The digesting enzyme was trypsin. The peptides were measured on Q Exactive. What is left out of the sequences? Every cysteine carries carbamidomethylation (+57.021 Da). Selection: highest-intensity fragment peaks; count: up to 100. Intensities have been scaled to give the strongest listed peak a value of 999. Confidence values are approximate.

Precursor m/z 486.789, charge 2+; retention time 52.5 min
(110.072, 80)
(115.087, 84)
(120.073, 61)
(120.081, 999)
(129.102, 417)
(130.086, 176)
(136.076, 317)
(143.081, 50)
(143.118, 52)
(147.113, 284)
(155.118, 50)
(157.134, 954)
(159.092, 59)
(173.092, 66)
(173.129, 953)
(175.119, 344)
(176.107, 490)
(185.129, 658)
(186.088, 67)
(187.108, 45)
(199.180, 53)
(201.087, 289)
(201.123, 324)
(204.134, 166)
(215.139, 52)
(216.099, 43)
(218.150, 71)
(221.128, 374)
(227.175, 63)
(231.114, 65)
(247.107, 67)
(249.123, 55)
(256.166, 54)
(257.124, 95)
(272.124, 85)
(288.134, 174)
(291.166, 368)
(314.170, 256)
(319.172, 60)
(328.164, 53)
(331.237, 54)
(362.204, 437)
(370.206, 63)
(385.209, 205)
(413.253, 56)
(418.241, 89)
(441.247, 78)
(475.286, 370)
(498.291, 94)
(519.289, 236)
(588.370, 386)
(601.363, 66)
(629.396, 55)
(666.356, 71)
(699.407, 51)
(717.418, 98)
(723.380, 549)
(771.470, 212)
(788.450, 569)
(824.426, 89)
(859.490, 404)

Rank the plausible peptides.
LAAELLASGK - secure, 99%

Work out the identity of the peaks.
147.11 y1, 204.13 y2, 291.17 y3, 362.20 y4, 475.29 y5, 588.37 y6, 717.42 y7, 788.45 y8, 859.49 y9, 185.13 b2, 256.17 b3, 385.21 b4, 498.29 b5, 129.10 y1-H2O, 130.09 y1-NH3, 187.11 y2-NH3, 699.41 y7-H2O, 157.13 a2, 115.09 internal-AA-CO, 143.08 internal-AA, 173.09 internal-AE-CO, 199.18 internal-LL-CO, 201.09 internal-AE, 216.10 internal-ASG, 227.18 internal-LL, 272.12 internal-AAE, 314.17 internal-AEL
Another precursor seems to contribute: FTGFTVSGR, charge 2, m/z 486.25; its peaks: 175.12 y1, 249.12 b2, 319.17 y3, 418.24 y4, 519.29 y5, 666.36 y6, 723.38 y7, 824.43 y8